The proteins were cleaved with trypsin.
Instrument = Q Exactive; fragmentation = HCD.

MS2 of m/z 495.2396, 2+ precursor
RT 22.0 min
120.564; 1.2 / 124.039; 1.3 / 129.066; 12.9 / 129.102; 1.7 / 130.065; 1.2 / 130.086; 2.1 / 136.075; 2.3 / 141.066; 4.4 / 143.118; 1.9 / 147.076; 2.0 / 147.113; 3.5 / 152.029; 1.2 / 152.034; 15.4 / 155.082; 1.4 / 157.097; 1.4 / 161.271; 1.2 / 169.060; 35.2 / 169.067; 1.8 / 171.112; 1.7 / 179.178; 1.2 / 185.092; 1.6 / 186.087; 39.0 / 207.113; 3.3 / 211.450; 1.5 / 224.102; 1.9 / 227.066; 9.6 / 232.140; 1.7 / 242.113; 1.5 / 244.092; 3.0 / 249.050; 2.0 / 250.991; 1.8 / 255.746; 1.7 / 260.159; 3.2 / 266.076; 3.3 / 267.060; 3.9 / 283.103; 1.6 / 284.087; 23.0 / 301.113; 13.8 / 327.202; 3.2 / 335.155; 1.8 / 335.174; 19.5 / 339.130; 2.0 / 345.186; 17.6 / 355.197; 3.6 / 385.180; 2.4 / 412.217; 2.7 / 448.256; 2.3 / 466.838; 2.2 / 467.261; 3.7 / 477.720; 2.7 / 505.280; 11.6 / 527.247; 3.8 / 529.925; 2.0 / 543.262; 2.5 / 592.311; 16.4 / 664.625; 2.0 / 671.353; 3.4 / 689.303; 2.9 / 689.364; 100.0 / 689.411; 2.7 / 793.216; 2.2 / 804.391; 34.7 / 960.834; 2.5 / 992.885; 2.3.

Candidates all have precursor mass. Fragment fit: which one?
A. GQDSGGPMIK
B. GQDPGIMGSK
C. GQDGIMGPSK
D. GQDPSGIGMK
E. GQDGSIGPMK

D: GQDPSGIGMK.

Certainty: 99%
Ion assignments: y1-H2O 129.102, y1-NH3 130.086, GI-CO internal 143.118, y1 147.113, PS-CO internal 157.097, b2-NH3 169.060, GI internal 171.112, PS internal 185.092, b2 186.087, PSG-H2O internal 224.102, PSG internal 242.113, QD internal 244.092, b3-H2O 283.103, b3-NH3 284.087, b3 301.113, y3 335.174, y7^2+ 345.186, PSGI internal 355.197, PSGIG internal 412.217, y4 448.256, y5 505.280, PSGIGM internal 543.262, y6 592.311, y7-H2O 671.353, y7 689.364, y8 804.391